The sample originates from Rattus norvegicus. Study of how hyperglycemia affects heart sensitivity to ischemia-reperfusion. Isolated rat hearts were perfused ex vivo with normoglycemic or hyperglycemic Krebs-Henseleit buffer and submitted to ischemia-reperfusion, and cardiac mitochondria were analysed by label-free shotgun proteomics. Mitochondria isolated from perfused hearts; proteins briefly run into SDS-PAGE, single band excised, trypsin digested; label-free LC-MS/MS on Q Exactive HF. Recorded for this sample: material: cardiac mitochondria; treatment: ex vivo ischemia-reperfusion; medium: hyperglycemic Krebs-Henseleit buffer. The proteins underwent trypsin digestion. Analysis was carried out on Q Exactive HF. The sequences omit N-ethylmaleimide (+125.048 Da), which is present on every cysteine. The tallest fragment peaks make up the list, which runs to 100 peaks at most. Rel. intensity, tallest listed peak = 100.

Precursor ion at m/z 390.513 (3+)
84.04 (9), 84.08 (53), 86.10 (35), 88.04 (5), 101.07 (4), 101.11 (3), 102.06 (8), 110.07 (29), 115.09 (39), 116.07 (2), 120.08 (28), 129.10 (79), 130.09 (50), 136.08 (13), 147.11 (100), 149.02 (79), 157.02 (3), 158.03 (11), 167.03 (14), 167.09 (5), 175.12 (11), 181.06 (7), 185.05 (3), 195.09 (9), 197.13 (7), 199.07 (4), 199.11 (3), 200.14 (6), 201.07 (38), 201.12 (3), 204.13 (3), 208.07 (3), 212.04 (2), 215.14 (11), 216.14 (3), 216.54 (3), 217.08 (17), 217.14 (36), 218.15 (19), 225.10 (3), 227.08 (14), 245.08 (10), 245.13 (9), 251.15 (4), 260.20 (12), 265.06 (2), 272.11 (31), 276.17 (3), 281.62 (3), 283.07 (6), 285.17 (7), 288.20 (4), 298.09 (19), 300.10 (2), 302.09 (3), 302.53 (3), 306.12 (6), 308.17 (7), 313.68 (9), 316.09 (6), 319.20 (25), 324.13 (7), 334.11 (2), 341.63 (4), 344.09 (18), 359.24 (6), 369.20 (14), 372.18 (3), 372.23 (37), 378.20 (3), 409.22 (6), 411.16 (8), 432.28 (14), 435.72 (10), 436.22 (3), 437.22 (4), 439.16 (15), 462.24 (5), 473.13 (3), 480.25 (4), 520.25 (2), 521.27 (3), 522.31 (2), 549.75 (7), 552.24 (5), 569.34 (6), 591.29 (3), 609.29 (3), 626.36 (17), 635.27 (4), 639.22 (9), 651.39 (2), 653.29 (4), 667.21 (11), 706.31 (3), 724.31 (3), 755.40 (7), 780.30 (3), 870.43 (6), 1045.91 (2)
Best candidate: ACDEGHITAK, probability 99%
Calculated monoisotopic mass: 1168.5183 Da
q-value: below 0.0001
Protein's organism: Rattus norvegicus
Neutral mass: 1168.517 Da
Order taken from the database: none
Fragment annotation: y1 147.11, y2 218.15, y3 319.20, y4 432.28, y5 569.34, y5++ 285.17, y6 626.36, y6++ 313.68, y7 755.40, y7++ 378.20, y8 870.43, y8++ 435.72, y9++ 549.75, b2 300.10, y1-H2O 129.10, y1-NH3 130.09, y2-H2O 200.14, y2-NH3 201.12, y5-H2O++ 276.17, y7-H2O++ 369.20, a2 272.11, internal EGH-H2O 306.12, internal GHI 308.17, internal EGH 324.13, internal GHIT 409.22, internal EGHI 437.22, internal DEGH 439.16, internal CDE 473.13, Imm-E-H2O 84.04, Imm-K-NH3 84.08, Imm-L/I 86.10, Imm-D 88.04, Imm-K 101.11, Imm-E 102.06, Imm-H 110.07